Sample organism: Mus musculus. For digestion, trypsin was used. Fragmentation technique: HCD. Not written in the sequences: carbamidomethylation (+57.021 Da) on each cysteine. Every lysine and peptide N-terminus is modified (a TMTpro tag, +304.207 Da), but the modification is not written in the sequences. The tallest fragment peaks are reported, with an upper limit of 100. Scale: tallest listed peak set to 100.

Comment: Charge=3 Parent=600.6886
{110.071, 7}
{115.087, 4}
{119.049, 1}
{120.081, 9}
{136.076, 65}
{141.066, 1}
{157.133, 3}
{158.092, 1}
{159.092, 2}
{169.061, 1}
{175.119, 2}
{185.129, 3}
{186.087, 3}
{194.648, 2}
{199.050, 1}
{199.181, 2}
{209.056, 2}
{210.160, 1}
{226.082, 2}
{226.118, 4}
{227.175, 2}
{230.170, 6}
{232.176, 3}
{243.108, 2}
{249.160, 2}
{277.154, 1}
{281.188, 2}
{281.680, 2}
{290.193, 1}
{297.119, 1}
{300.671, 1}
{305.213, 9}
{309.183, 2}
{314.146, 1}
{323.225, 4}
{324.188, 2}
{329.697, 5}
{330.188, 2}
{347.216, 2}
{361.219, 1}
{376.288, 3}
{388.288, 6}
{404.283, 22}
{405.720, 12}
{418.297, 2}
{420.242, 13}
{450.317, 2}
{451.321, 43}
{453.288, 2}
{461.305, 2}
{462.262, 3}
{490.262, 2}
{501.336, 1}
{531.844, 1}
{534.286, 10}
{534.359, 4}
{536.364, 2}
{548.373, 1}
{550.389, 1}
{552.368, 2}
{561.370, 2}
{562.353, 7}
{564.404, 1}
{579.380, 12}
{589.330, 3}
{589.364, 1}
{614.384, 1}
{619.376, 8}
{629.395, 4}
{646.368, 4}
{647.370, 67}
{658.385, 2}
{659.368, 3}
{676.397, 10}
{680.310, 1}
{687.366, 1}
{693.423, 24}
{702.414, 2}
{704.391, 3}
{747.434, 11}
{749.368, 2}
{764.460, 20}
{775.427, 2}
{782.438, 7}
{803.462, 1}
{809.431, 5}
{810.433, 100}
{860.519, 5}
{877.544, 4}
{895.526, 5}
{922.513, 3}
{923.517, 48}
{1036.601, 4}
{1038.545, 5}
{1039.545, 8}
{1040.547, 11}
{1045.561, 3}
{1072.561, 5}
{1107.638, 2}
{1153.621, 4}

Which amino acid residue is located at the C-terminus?
Lysine (K)

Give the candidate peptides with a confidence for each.
  N(+0.98)GGIYLLANQK [very high]

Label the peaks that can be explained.
451.321 -> y1 +K | 579.380 -> y2 +Q | 290.193 -> y2^2+ | 693.423 -> y3 +N | 347.216 -> y3^2+ | 764.460 -> y4 +A | 877.544 -> y5 +L | 420.242 -> b1 +N(+0.98) | 534.286 -> b3 +GG | 647.370 -> b4 +I | 810.433 -> b5 +Y | 923.517 -> b6 +L | 1036.601 -> b7 +L | 1107.638 -> b8 +A | 561.370 -> y2-H2O | 562.353 -> y2-NH3 | 281.680 -> y2-NH3^2+ | 676.397 -> y3-NH3 | 747.434 -> y4-NH3 | 860.519 -> y5-NH3 | 619.376 -> a4 | 782.438 -> a5 | 895.526 -> a6 | 157.133 -> int(LA-CO) | 158.092 -> int(AN-CO) | 185.129 -> int(LA) | 186.087 -> int(AN) | 199.181 -> int(LL-CO) | 227.175 -> int(LL) | 243.108 -> int(NQ) | 249.160 -> int(IY-CO) | 277.154 -> int(IY) | 314.146 -> int(ANQ) | 136.076 -> imm. Y | 305.213 -> intact tag

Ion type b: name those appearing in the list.
b1, b3, b4, b5, b6, b7 and b8.